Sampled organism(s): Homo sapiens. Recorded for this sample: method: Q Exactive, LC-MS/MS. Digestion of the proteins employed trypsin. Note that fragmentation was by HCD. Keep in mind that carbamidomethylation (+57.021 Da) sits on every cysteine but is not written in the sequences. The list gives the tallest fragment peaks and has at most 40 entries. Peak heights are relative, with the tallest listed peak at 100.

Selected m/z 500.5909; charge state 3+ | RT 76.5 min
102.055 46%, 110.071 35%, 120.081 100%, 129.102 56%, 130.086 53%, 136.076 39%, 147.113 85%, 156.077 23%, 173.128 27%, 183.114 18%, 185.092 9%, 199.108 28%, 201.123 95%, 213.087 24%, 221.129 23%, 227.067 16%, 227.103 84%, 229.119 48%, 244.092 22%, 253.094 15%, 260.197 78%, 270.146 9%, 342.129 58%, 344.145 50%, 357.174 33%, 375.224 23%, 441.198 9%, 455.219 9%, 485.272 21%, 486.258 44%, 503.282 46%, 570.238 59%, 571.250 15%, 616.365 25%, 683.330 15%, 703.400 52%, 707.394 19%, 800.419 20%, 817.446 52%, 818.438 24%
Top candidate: VEDPEINSIQDIK 0.99
Explained intensity: 75%
Bonds covered: 11 of 12
Residues whose order the peaks leave open: V1-E2
Ions assigned: immonium E at 102.055, y1-18 at 129.102, y1-17 at 130.086, y1 at 147.113, internal DP-28 at 185.092, internal PE-28 at 199.108, a2 at 201.123, internal DP at 213.087, internal PE at 227.103, b2 at 229.119, internal QD at 244.092, y2 at 260.197, internal EDP at 342.129, b3 at 344.145, internal EIN at 357.174, y3 at 375.224, b4 at 441.198, y4-18 at 485.272, y4-17 at 486.258, y4 at 503.282, b5 at 570.238, y5 at 616.365, b6 at 683.330, y6 at 703.400, y7-17 at 800.419, y7 at 817.446